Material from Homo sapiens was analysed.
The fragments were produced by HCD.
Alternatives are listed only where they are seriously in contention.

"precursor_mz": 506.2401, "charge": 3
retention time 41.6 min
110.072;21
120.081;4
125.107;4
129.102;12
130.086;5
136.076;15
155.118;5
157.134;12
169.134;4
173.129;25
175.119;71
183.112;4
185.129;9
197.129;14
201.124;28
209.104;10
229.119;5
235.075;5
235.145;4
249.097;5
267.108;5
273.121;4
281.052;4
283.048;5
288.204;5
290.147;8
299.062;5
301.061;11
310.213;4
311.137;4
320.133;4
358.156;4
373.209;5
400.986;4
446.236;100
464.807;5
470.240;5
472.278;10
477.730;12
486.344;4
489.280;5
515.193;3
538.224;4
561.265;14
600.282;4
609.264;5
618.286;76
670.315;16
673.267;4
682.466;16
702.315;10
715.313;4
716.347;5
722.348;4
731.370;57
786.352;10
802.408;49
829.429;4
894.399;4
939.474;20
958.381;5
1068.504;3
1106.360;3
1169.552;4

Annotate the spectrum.
110.072: immonium H
157.134: int AL-CO
173.129: a2
175.119: y1
183.112: b2-H2O
185.129: int AL
201.124: b2
209.104: int HA
235.075: int SM[Oxidation]
249.097: int EH-H2O
267.108: int EH
273.121: y2-NH3
290.147: y2
358.156: b6++
446.236: y4
470.240: y9++
515.193: int M[Oxidation]TEH
561.265: y5
618.286: y6
670.315: y13-CH4SO++
702.315: y13++
715.313: b6
722.348: b7-CH4SO
731.370: y7
786.352: b7
802.408: y8
939.474: y9
1068.504: y10
1169.552: y11

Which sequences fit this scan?
LSM[Oxidation]TEHALGDGVDR [very high]

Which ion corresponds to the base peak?
At m/z 446.236: y4, corresponding to the last 4 residues (GVDR), charge 1+.